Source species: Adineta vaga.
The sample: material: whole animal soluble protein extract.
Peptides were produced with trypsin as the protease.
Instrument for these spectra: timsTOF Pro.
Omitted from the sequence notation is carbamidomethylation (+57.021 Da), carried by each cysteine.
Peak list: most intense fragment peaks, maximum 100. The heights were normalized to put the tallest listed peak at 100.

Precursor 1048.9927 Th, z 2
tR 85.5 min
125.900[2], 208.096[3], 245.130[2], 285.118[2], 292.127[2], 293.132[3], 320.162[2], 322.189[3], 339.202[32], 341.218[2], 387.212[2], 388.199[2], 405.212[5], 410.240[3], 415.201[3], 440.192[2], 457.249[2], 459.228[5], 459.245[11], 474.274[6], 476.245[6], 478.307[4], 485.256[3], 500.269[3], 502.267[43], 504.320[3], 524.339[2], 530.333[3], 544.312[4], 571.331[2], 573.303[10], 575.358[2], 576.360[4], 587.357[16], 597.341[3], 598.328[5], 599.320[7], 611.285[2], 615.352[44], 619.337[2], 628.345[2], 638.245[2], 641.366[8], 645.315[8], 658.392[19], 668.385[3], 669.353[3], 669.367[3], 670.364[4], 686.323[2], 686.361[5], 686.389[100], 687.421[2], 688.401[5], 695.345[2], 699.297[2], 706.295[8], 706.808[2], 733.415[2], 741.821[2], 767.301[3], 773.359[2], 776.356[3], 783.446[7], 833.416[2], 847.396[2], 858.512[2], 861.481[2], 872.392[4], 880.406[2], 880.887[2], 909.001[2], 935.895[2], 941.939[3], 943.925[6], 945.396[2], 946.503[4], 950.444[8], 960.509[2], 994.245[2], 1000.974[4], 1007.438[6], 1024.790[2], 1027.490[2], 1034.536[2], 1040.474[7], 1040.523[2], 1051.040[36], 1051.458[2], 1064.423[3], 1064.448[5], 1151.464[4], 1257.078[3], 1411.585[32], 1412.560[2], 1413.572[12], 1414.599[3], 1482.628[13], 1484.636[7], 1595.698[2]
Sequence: PLQYLAPYSGCAMGEHFR [secure, 99%]
Molecular formula: C94H137N25O26S2
Precursor error: +4.8 ppm
Specificity: one end was not made by the enzyme
Ions assigned: 292.13 = int(QY), 322.19 = y2+, 339.20 = b3+, 405.21 = int(LQY), 459.25 = y3+, 474.27 = a4+, 502.27 = b4+, 587.36 = a5+, 597.34 = b5-H2O+, 598.33 = b5-NH3+, 615.35 = b5+, 645.32 = y5+, 658.39 = a6+, 668.39 = b6-H2O+, 669.37 = b6-NH3+, 686.39 = b6+, 706.30 = y12++, 741.82 = y13++, 776.36 = y6+, 783.45 = b7+, 847.40 = y7+, 943.93 = y16++, 946.50 = b8+, 1007.44 = y8+, 1040.47 = precursor-NH3++, 1064.45 = y9+, 1151.46 = y10+, 1411.59 = y12+, 1482.63 = y13+, 1595.70 = y14+